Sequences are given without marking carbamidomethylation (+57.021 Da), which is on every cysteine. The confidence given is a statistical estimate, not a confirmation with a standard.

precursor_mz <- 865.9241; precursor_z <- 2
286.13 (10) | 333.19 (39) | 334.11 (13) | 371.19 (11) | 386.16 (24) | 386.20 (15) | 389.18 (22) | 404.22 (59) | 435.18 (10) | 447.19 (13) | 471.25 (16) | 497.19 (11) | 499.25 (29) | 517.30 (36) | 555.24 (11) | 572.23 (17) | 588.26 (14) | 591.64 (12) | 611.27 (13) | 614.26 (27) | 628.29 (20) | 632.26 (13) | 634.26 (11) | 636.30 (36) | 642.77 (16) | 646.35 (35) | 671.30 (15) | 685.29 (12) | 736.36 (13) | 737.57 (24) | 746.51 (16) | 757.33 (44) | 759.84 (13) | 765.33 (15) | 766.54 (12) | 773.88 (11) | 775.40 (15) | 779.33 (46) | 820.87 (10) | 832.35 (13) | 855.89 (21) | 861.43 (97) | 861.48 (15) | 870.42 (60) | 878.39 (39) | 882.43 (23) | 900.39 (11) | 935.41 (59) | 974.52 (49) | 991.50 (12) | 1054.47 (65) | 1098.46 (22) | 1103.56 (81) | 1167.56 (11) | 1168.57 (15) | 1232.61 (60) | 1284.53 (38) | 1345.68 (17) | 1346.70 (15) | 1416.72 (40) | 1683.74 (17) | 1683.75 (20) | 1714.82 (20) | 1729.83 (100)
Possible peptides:
#1 NAEALEELSQELAASR, 99%
Mods: none
Monoisotopic mass: 1729.8483 Da
Mass error: -8.4 ppm
Order taken from the database: N1-E3, S9-Q10, A14-R16
Annotation:
286.13 (10) [none] | 333.19 (39) [y3] | 334.11 (13) [none] | 371.19 (11) [internal QEL] | 386.16 (24) [b4] | 386.20 (15) [none] | 389.18 (22) [none] | 404.22 (59) [y4] | 435.18 (10) [none] | 447.19 (13) [none] | 471.25 (16) [a5] | 497.19 (11) [none] | 499.25 (29) [b5] | 517.30 (36) [y5] | 555.24 (11) [none] | 572.23 (17) [none] | 588.26 (14) [none] | 591.64 (12) [none] | 611.27 (13) [b6-NH3] | 614.26 (27) [none] | 628.29 (20) [b6] | 632.26 (13) [none] | 634.26 (11) [none] | 636.30 (36) [none] | 642.77 (16) [none] | 646.35 (35) [y6] | 671.30 (15) [none] | 685.29 (12) [none] | 736.36 (13) [none] | 737.57 (24) [none] | 746.51 (16) [none] | 757.33 (44) [b7] | 759.84 (13) [none] | 765.33 (15) [none] | 766.54 (12) [none] | 773.88 (11) [none] | 775.40 (15) [none] | 779.33 (46) [none] | 820.87 (10) [none] | 832.35 (13) [none] | 855.89 (21) [none] | 861.43 (97) [y8] | 861.48 (15) [none] | 870.42 (60) [b8] | 878.39 (39) [none] | 882.43 (23) [none] | 900.39 (11) [none] | 935.41 (59) [none] | 974.52 (49) [y9] | 991.50 (12) [none] | 1054.47 (65) [none] | 1098.46 (22) [none] | 1103.56 (81) [y10] | 1167.56 (11) [none] | 1168.57 (15) [none] | 1232.61 (60) [y11] | 1284.53 (38) [none] | 1345.68 (17) [y12] | 1346.70 (15) [none] | 1416.72 (40) [y13] | 1683.74 (17) [none] | 1683.75 (20) [none] | 1714.82 (20) [none] | 1729.83 (100) [none]

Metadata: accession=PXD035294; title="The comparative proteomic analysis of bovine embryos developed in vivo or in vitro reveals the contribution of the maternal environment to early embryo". The sample derives from Bos taurus. Protease for the digest: trypsin. Acquired on timsTOF.